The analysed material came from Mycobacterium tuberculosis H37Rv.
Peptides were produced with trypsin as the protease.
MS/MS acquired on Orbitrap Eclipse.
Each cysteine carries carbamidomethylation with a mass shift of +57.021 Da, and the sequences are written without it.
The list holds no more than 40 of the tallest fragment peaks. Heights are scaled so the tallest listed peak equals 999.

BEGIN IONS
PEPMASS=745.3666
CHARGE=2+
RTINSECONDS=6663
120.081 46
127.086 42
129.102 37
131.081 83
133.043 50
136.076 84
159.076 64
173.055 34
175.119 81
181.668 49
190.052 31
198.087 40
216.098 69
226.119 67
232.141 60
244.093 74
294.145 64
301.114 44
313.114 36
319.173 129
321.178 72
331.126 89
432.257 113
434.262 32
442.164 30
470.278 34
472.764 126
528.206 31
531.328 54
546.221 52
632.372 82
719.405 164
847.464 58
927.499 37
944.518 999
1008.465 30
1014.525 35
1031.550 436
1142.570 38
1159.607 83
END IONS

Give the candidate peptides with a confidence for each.
SAGDQSPQSTVLSGR, 99%

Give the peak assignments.
y9	944.518
y10	1031.550
y7	719.405
y3	319.173
y9++	472.764
y4	432.257
b4	331.126
y11	1159.607
a2	131.081
y6	632.372
y1	175.119
internal-DQ	244.093
b3	216.098
internal-PQ	226.119
b2	159.076
y2	232.141
y8	847.464
y5	531.328
b6	546.221
internal-GDQ	301.114
b3-H2O	198.087
y9-NH3	927.499
b4-H2O	313.114
y10-NH3	1014.525
internal-GD	173.055
b6-H2O	528.206

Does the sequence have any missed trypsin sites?
None.

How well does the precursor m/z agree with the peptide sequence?
The m/z calculates to 745.3657, so the error is +1.2 ppm.